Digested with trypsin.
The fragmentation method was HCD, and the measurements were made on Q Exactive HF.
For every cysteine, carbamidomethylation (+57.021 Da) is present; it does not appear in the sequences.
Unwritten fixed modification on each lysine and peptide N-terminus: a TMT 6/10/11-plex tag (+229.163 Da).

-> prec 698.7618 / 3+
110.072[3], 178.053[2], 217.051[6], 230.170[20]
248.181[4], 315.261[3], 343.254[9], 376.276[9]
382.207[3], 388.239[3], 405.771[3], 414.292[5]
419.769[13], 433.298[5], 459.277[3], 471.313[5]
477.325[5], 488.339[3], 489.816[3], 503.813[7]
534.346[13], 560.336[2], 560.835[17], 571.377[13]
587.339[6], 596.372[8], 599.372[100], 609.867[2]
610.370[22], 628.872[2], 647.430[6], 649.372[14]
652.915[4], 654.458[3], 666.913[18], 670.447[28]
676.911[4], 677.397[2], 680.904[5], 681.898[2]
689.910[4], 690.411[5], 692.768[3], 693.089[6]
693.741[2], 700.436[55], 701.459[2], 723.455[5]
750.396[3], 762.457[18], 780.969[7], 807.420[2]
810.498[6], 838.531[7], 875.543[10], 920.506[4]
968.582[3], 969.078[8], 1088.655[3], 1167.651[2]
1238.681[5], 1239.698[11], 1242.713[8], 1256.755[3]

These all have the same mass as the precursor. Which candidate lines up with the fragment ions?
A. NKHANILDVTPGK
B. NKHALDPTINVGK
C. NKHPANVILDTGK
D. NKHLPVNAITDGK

Answer: C (NKHPANVILDTGK). Count the b and y ions that match: 7 for A, 7 for B, 17 for C and 11 for D.

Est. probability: 0.99
Interpreted peaks:
| m/z | ion |
|---|---|
| 376.276 | y1 |
| 433.298 | y2 |
| 534.346 | y3 |
| 649.372 | y4 |
| 762.457 | y5 |
| 875.543 | y6 |
| 1088.655 | y8 |
| 1256.755 | y10 |
| 628.872 | y10++ |
| 838.531 | b3 |
| 419.769 | b3++ |
| 503.813 | b5++ |
| 560.835 | b6++ |
| 610.370 | b7++ |
| 666.913 | b8++ |
| 723.455 | b9++ |
| 780.969 | b10++ |
| 693.089 | prec-NH3+++ |
| 382.207 | int PANV |
| 110.072 | immonium H |
| 230.170 | whole tag |
Probable co-eluting peptide: GTAQYGITK (2+, m/z 698.92): b2 388.239, b3 459.277, y2 477.325, b4 587.339, y4 647.430, b5 750.396, b6 807.420, y5 810.498, b7 920.506